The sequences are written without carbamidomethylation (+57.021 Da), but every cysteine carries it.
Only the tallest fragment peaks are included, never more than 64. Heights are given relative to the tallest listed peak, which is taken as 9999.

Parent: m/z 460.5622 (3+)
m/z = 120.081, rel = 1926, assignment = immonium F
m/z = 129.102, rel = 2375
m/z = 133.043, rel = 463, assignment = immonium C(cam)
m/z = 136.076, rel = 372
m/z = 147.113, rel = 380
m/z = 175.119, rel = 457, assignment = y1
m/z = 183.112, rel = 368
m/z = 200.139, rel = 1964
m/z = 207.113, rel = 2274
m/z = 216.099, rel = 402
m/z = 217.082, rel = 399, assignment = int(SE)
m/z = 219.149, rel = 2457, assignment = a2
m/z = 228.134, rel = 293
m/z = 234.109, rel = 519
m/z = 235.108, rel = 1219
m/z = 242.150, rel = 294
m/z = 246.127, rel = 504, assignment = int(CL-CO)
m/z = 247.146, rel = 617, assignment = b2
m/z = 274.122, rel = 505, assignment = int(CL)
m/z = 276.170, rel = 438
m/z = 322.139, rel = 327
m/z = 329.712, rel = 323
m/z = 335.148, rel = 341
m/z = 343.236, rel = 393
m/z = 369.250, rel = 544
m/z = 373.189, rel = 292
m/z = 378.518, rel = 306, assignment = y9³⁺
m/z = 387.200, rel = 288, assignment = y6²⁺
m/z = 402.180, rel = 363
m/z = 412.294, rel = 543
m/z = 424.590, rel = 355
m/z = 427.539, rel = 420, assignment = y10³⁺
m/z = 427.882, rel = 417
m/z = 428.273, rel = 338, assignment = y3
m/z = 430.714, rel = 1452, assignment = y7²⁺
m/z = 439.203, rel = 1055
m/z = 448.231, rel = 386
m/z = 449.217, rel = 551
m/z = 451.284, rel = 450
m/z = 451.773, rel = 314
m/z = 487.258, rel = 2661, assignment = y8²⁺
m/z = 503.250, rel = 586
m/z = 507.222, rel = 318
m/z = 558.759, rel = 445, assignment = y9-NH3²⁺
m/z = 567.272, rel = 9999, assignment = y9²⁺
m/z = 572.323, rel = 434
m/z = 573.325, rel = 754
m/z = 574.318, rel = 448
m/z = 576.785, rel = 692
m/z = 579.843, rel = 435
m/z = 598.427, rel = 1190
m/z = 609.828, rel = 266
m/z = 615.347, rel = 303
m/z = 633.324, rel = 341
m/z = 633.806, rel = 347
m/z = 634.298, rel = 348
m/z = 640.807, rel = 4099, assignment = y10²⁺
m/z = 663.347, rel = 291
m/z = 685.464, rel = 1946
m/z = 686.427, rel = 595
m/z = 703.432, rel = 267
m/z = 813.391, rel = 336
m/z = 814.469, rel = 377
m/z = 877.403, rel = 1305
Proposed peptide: VFCLSSEEPRR
Confidence in the match: near certain
Modifications: only the fixed ones
Calculated mass: 1378.6663 Da
Order not fixed by the main ion series: S6-E8, P9-R10

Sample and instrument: Spectra were acquired by HCD fragmentation. Origin: chemical peptide synthesis.